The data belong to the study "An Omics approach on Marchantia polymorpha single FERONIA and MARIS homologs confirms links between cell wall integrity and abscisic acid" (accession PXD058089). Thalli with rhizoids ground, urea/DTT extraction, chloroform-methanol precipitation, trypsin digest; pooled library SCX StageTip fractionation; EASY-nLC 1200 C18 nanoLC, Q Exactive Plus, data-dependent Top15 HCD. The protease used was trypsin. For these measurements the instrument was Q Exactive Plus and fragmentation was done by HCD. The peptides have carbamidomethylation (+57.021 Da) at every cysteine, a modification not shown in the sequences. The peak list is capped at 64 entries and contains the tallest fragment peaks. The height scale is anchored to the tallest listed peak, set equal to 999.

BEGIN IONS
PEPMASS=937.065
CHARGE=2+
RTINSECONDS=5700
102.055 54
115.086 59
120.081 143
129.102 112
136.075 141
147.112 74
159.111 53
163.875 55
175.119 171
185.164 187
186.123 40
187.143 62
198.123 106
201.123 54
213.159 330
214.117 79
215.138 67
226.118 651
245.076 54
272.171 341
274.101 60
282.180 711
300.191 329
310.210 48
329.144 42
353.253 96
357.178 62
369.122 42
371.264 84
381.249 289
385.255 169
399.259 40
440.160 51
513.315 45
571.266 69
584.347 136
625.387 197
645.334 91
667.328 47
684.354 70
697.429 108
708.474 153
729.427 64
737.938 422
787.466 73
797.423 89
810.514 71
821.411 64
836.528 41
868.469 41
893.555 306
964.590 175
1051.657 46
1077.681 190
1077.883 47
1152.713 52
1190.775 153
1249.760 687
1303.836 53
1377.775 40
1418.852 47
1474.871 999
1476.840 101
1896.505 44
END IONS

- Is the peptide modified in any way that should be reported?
  No, none.

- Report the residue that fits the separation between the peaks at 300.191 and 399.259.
  The peaks are 99.068 apart, matching valine (V) with residue mass 99.068.

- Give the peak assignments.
  y(1) +R 175.12
y(2) +P 272.17
y(3) +I 385.26
y(4) +Q 513.32
y(5) +A 584.35
y(6) +L 697.43
y(7) +L 810.51
y(9) +LQ 1051.66
y(10) +T 1152.71
y(11) +P 1249.76
y(11)++ 625.39
y(13) +PQ 1474.87
y(13)++ 737.94
y(14)++ +V 787.47
b(2) +VL 213.16
b(3) +S 300.19
b(4) +V 399.26
y(13)-NH3++ 729.43
b(3)-H2O 282.18
b(4)-H2O 381.25
a(2) 185.16
a(4) 371.26
internal TL-CO 187.14
internal PQ-CO 198.12
internal LS 201.12
internal TL 215.14
internal PQ 226.12

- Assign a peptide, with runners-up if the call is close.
  VLSVPQPTLQLLAQIPR - 0.99